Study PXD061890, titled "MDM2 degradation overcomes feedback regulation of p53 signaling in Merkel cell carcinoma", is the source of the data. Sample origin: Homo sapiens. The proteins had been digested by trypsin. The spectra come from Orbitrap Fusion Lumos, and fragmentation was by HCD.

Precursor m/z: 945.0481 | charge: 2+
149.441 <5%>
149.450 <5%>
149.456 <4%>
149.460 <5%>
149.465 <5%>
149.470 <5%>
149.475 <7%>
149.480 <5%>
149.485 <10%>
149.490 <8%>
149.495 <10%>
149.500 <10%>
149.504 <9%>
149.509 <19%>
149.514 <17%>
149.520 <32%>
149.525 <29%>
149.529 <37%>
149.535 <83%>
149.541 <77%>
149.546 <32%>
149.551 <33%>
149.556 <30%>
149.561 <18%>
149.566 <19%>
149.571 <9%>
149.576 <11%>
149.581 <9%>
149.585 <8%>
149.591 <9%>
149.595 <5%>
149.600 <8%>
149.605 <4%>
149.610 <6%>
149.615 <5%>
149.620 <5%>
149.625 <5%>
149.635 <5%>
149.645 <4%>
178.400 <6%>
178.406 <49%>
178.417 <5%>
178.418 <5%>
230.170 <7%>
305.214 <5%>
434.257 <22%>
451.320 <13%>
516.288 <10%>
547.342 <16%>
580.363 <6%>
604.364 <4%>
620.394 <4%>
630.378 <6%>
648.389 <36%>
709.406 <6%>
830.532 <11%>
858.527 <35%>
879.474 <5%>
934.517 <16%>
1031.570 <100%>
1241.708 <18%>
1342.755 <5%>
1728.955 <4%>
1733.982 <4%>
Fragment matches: {"451.320": "y1+ +K(tmtpro)", "580.363": "y2+ +E", "709.406": "y3+ +E", "934.517": "y5+ +PQ", "1031.570": "y6+ +P", "516.288": "y6++", "1241.708": "y8+ +PL", "1342.755": "y9+ +T", "434.257": "b1+ +(tmtpro)-E", "547.342": "b2+ +L", "648.389": "b3+ +T", "858.527": "b5+ +PL", "630.378": "b3-H2O+", "620.394": "a3+", "830.532": "a5+", "305.214": "tag ion"}
Match: (tmtpro)-ELTPLPPQEEK(tmtpro) (0.99)
Backbone bonds with an ion: 8 of 10 | Protein's organism: Homo sapiens | Observed mass: 1888.082 Da | Order not shown by the fragments: P4-L5, P7-Q8